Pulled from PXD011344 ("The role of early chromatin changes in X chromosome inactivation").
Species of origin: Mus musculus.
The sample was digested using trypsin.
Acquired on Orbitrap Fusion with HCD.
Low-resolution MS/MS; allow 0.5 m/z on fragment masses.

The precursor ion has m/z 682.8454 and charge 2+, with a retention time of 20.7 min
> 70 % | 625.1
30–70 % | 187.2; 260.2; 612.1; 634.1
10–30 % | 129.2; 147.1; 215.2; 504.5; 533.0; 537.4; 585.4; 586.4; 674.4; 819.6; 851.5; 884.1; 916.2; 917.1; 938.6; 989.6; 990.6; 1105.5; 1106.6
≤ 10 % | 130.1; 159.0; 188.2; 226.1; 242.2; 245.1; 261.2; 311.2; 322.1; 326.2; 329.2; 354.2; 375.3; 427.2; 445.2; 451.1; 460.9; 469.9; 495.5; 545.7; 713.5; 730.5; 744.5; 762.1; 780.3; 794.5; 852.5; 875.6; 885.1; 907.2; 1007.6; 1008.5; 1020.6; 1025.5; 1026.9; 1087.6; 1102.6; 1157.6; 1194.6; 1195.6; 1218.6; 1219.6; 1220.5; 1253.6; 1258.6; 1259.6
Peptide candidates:
#1 AST[Phospho]SPQKPLDLK | 0.75
#2 AS[Phospho]TSPQKPLDLK | 0.15
Source protein: Nuclear receptor corepressor 2 (Ncor2, Q9WU42); Residues: 952-963; Protein's organism: Mus musculus; Measured neutral mass: 1363.676 Da
Peak assignments, taking the likeliest candidate: 147.1 y(1), 260.2 y(2), 375.3 y(3), 585.4 y(5), 713.5 y(6), 938.6 y(8), 469.9 y(8)^2+, 1025.5 y(9), 159.0 b(2), 427.2 b(4), 780.3 b(7), 1105.5 b(10), 1218.6 b(11), 129.2 y(1)-H2O, 1195.6 y(11)-H3PO4, 322.1 b(3)-H2O, 329.2 b(4)-H3PO4, 1087.6 b(10)-H2O, 242.2 b(3)-H3PO4 or y(2)-H2O, 504.5 b(10)-H3PO4^2+ or y(9)-H2O^2+, 1007.6 b(10)-H3PO4 or y(9)-H2O, 634.1 p-H3PO4^2+, 586.4 y(5) 13C, 1106.6 b(10) 13C, 1219.6 b(11) 13C